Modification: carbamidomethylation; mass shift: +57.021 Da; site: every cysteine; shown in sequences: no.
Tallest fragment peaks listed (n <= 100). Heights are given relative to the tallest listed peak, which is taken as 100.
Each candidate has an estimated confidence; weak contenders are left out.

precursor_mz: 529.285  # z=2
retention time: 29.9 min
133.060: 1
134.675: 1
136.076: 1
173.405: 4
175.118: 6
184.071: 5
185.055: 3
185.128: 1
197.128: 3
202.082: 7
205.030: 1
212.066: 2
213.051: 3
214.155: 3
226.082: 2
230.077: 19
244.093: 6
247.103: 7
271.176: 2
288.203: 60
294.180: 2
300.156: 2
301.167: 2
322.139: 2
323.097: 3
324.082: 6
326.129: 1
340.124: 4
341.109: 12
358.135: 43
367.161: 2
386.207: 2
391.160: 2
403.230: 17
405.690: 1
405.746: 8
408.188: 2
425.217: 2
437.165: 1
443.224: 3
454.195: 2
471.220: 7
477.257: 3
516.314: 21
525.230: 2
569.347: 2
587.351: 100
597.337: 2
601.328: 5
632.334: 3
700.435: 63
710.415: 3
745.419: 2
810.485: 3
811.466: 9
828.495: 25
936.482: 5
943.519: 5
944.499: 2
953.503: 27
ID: NDQIALDLR
ID confidence: confident
Mods: none
Chemical formula: C44H76N14O16
Monoisotopic mass: 1056.5564 Da
Intensity explained: 80%
Bond coverage: 8 of 8
Protein's organism: Ferrimicrobium acidiphilum
Neutral mass: 1056.555 Da
Annotated peaks: 175.118 is y1 +R, 288.203 is y2 +L, 403.230 is y3 +D, 516.314 is y4 +L, 587.351 is y5 +A, 294.180 is y5++, 700.435 is y6 +I, 828.495 is y7 +Q, 943.519 is y8 +D, 230.077 is b2 +ND, 358.135 is b3 +Q, 471.220 is b4 +I, 271.176 is y2-NH3, 386.207 is y3-NH3, 810.485 is y7-H2O, 811.466 is y7-NH3, 405.746 is y7-H2O++, 212.066 is b2-H2O, 213.051 is b2-NH3, 340.124 is b3-H2O, 341.109 is b3-NH3, 454.195 is b4-NH3, 525.230 is b5-NH3, 202.082 is a2, 443.224 is a4, 185.128 is IA internal, 244.093 is DQ internal, 300.156 is ALD internal

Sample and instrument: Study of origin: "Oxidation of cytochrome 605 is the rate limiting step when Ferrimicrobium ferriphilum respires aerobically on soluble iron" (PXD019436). This sample is of Ferrimicrobium acidiphilum DSM 19497 origin. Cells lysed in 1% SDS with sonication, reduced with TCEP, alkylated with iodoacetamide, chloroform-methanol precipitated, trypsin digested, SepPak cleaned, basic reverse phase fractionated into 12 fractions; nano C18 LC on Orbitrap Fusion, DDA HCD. Sample conditions: strain: DSM 19497; material: cells. Peptides were generated by digestion with trypsin. Acquired on Orbitrap Fusion with HCD.